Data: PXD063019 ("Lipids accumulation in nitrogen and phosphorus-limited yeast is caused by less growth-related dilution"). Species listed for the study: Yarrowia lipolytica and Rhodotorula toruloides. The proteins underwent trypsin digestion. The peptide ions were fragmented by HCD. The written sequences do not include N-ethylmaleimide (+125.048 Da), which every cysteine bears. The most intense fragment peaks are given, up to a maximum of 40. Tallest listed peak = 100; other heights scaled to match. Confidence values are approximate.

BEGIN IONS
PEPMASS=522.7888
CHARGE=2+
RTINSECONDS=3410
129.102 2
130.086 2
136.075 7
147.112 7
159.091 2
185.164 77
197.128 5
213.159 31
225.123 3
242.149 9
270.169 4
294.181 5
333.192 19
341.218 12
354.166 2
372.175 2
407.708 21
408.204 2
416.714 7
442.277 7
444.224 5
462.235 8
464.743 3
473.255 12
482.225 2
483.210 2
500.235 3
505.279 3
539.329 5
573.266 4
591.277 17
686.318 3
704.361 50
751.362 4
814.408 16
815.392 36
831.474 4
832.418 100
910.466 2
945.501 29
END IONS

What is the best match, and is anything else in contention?
VLQLEEWK
Probability correct: 99%

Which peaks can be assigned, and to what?
  129.102 y(1)-H2O
  130.086 y(1)-NH3
  147.112 y(1)
  159.091 imm(W)
  185.164 a(2)
  213.159 b(2)
  242.149 internal-LQ
  333.192 y(2)
  341.218 b(3)
  354.166 internal-LEE-H2O
  372.175 internal-LEE
  407.708 y(6)-H2O++
  408.204 y(6)-NH3++
  416.714 y(6)++
  444.224 y(3)-H2O
  462.235 y(3)
  464.743 y(7)-NH3++
  473.255 y(7)++
  500.235 internal-QLEE
  573.266 y(4)-H2O
  591.277 y(4)
  704.361 y(5)
  814.408 y(6)-H2O
  815.392 y(6)-NH3
  832.418 y(6)
  945.501 y(7)

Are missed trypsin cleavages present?
Zero.